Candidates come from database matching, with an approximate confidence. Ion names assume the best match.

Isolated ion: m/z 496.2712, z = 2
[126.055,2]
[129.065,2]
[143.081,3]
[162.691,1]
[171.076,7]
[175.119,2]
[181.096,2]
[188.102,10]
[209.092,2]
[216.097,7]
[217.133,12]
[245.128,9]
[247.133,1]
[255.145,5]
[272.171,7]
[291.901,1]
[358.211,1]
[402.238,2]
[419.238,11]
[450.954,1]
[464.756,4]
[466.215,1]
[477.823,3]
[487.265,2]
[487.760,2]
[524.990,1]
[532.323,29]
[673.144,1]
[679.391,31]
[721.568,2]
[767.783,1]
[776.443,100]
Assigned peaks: 776.443 (y6), 679.391 (y5), 532.323 (y4), 217.133 (PF-CO internal), 419.238 (y3), 188.102 (a2), 245.128 (PF internal), 216.097 (b2), 272.171 (y2), 255.145 (y2-NH3), 487.760 (precursor-NH3^2+), 487.265 (precursor-H2O^2+), 175.119 (y1), 358.211 (PFL internal)
Rank 1: NTPFLFPR
Confidence in the match: 99%
Elemental formula: C48H70N12O11
Explained intensity: 86%

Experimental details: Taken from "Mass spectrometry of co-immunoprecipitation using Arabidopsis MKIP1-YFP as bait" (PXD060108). Sample from Arabidopsis thaliana. Sample conditions: strain: Col-0; extract: anti-YFP co-immunoprecipitate. Enzymatic digestion was performed using trypsin. MS/MS acquired on Q Exactive. Multiply charged fragments may be listed at their singly charged m/z, since the data were charge-deconvoluted.